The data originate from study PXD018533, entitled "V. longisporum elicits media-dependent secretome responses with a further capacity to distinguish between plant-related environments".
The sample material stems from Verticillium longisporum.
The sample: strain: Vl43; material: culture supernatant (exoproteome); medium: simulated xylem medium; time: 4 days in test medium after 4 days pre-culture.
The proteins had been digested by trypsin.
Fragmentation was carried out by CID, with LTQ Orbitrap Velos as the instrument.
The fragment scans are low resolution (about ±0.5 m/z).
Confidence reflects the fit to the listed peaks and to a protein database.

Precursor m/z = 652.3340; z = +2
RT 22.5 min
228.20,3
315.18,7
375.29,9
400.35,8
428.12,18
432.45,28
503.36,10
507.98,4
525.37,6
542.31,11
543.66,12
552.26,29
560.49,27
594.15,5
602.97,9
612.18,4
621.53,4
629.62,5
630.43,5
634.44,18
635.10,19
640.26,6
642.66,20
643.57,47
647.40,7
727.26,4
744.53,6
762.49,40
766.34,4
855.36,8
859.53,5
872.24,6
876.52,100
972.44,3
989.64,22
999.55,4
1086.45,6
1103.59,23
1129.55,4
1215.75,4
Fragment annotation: y3 +SLR = 375.29; y4 +G = 432.45; y5 +A = 503.36; y6 +G = 560.49; y7 +S = 647.40; y8 +D = 762.49; y9 +N = 876.52; y10 +L = 989.64; y11 +N = 1103.59; y11++ = 552.26; y12++ +T = 602.97; b3 +VTN = 315.18; b4 +L = 428.12; b5 +N = 542.31; b12 = 1129.55; y9-NH3 = 859.53; y10-NH3 = 972.44; y11-NH3 = 1086.45; b5-NH3 = 525.37; b6-NH3 = 640.26; b7-NH3 = 727.26; b9-NH3 = 855.36; b11-NH3 = 999.55; a4 = 400.35; parent-H2O++ = 643.57
Sequences that fit: {"VTNLNDSGAGSLR": "99%"}
Chemical formula: C52H90N18O21 | Calculated mass: 1302.6528 Da | Error: +0.5 ppm | Share of listed intensity explained: 79% | Bonds covered: 11 of 12 | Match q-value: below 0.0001 | Neutral mass: 1302.653 Da | Order taken from the database: S11-L12